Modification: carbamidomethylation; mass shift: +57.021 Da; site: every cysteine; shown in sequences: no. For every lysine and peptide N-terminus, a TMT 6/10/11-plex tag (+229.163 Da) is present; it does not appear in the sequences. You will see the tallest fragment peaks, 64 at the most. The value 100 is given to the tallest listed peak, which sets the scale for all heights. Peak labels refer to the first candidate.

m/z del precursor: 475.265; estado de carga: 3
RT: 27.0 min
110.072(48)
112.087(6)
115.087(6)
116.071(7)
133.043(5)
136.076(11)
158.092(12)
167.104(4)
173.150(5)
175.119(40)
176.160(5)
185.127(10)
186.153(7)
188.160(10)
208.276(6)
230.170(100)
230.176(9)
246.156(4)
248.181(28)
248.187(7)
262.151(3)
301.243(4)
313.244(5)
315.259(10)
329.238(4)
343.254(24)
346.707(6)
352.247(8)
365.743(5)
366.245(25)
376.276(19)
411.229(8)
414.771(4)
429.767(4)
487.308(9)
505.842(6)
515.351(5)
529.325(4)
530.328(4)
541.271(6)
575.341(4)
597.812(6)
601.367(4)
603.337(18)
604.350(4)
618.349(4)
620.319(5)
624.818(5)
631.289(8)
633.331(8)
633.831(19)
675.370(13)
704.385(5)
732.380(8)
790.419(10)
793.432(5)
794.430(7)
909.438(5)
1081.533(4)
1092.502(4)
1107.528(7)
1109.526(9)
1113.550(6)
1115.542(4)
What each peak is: 175.119 -> y(1), 346.707 -> y(3)(2+), 411.229 -> y(4)(2+), 1081.533 -> y(6), 541.271 -> y(6)(2+), 343.254 -> b(1), 603.337 -> b(3), 732.380 -> b(4), 158.092 -> y(1)-NH3, 515.351 -> y(2)-NH3, 315.259 -> a(1), 575.341 -> a(3), 704.385 -> a(4), 112.087 -> Imm-R-NH3, 133.043 -> Imm-C(cam), 230.170 -> whole tag
Proposed sequence: LMEECKR (probable)
Modified residues: only the fixed ones | Elemental formula: C54[13C]8H108N14[15N]2O17S2 | Calculated mass: 1422.7729 Da | Intensity explained: 39% | Cleavages seen: 4 of 6 | Observed mass: 1422.773 Da
Probable second peptide in the scan: VTGMGVR [z=2] - 487.308 -> b(3), 618.349 -> b(4), 620.319 -> y(6), 675.370 -> b(5)

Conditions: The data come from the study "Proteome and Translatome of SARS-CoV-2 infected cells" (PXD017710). Origin (species): Homo sapiens. Digestion was done with trypsin. Instrument: Q Exactive HF (fragmentation by HCD).